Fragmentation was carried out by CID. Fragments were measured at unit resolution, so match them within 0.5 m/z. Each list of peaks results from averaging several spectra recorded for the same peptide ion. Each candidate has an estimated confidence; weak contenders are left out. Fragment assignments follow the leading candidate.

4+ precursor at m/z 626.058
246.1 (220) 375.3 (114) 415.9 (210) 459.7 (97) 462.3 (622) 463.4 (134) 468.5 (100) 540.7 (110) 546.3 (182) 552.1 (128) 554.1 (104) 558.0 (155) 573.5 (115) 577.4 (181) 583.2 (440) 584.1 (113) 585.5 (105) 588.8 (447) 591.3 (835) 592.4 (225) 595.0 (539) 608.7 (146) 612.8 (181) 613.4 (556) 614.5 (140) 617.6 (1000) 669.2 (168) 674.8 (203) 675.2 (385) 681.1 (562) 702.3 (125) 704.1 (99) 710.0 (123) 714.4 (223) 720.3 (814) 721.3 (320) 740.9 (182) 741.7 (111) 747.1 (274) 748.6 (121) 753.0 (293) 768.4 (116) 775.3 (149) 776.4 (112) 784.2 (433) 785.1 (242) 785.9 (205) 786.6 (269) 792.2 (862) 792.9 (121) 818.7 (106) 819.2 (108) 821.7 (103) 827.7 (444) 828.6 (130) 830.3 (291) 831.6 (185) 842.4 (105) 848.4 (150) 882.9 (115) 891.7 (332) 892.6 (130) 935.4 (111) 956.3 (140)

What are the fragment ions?
y2 246.1; y3 375.3; y4 462.3; y4 13C 463.4; b11++ 583.2; y5 591.3; y5 13C 592.4; b17+++ 595.0; y12++ 669.2; y6-H2O 702.3; b7 714.4; y6 720.3; y6 13C 721.3; b14++ 748.6; b15++ 784.2; b16++ 827.7; y15++ or y7-H2O 830.3; b8 842.4; y7 848.4; b17++ 891.7; y8 935.4

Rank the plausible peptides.
KATQVGEKPPKDESASQEESEAR (99%)

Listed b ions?
b7, b8, b11, b14, b15, b16 and b17.

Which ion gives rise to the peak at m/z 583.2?
You are looking at b11++ at m/z 583.2, which corresponds to the first 11 residues (KATQVGEKPPK), charge 2+.

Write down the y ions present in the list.
y2, y3, y4, y5, y6, y7, y8 and y12.